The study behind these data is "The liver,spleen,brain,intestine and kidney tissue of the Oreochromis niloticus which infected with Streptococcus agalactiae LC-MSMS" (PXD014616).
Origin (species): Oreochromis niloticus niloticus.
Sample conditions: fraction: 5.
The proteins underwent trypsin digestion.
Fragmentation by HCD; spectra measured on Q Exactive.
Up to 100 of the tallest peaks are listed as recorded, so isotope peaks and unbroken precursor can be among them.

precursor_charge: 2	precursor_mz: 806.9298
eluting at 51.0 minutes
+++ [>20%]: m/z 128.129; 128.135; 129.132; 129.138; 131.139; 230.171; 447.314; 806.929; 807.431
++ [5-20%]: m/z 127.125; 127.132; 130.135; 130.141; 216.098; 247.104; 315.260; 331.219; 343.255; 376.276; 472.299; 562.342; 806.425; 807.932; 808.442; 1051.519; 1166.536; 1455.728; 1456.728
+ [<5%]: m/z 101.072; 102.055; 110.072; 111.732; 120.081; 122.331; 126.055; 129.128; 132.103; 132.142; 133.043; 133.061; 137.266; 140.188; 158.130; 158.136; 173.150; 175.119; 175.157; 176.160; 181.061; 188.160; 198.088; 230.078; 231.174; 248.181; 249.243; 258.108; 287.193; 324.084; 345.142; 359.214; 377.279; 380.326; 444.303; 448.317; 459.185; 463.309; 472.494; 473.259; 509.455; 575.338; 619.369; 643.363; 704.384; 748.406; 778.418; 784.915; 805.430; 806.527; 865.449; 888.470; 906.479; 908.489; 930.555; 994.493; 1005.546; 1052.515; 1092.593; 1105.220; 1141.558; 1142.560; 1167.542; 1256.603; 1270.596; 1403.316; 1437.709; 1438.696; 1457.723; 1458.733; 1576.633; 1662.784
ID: [TMT6plex]-LEFESTDDAK[TMT6plex]
P(correct): 99%
Next best: none in contention
PTMs: a TMT 6/10/11-plex tag on the N-terminus and a TMT 6/10/11-plex tag on K10 | Chemical formula: C65[13C]8H115N13[15N]2O25 | Calculated monoisotopic mass: 1611.8398 Da | Precursor mass error: +3.3 ppm | Share of listed intensity explained: 80% | Bond coverage: 8 of 9 | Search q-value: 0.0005 | Protein: Nucleolin (ncl, I3K3Q2) | Protein's organism: Oreochromis niloticus | Neutral mass: 1611.845 Da | Specificity: one end was not made by the enzyme
Explained peaks: imm E at 102.055 | imm F at 120.081 | reporter ion at 127.125 | reporter ion at 127.132 | reporter ion at 128.129 | reporter ion at 128.135 | reporter ion at 129.128 | reporter ion at 129.132 | reporter ion at 129.138 | reporter ion at 130.135 | reporter ion at 130.141 | reporter ion at 131.139 | reporter ion 13C at 132.142 | tag ion at 230.171 | tag ion 13C at 231.174 | a1 at 315.260 | b1 at 343.255 | y1 at 376.276 | y1 13C at 377.279 | a2 at 444.303 | y2 at 447.314 | y2 13C at 448.317 | b2 at 472.299 | y3 at 562.342 | b3 at 619.369 | b4 at 748.406 | y5 at 778.418 | p^2 at 806.929 | p^2 13C at 807.431 | p^2 13C2 at 807.932 | y6 at 865.449 | y7 at 994.493 | b7 at 1051.519 | b7 13C at 1052.515 | y8 at 1141.558 | y8 13C at 1142.560 | b8 at 1166.536 | b8 13C at 1167.542 | y9 at 1270.596